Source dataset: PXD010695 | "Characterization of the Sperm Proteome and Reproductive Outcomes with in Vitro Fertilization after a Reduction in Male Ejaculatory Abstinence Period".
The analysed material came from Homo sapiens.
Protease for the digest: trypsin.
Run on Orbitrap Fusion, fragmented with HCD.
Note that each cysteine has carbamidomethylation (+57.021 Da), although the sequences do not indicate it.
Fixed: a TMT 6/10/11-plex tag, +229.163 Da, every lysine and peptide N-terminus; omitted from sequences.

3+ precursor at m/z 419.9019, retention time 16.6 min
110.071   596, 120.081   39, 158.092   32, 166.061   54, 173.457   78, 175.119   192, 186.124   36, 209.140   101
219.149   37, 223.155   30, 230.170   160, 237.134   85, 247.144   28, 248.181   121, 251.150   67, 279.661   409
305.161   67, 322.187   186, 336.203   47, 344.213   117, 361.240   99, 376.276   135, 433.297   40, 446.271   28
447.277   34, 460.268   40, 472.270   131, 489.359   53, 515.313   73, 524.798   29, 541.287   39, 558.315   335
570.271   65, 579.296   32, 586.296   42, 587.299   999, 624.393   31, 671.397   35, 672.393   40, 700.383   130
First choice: NQDIHVFR (prob. 99%)
Modifications: only the fixed ones
Theoretical neutral mass: 1256.6829 Da
Error: +0.8 ppm
Bond coverage: 6 of 7
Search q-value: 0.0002
Species: Homo sapiens
Order not shown by the fragments: H5-V6
Ions assigned:
110.071   596 immonium H, 120.081   39 immonium F, 158.092   32 y1-NH3, 166.061   54 ?, 173.457   78 ?, 175.119   192 y1, 186.124   36 ?, 209.140   101 int(HV-CO)
219.149   37 int(VF-CO), 223.155   30 int(IH-CO), 230.170   160 intact tag, 237.134   85 int(HV), 247.144   28 int(VF), 248.181   121 ?, 251.150   67 int(IH), 279.661   409 y4^2
305.161   67 y2-NH3, 322.187   186 y2, 336.203   47 y5^2, 344.213   117 b1, 361.240   99 ?, 376.276   135 ?, 433.297   40 ?, 446.271   28 ?
447.277   34 ?, 460.268   40 ?, 472.270   131 b2, 489.359   53 ?, 515.313   73 ?, 524.798   29 ?, 541.287   39 y4-NH3, 558.315   335 y4
570.271   65 b3-NH3, 579.296   32 ?, 586.296   42 ?, 587.299   999 b3, 624.393   31 ?, 671.397   35 y5, 672.393   40 ?, 700.383   130 b4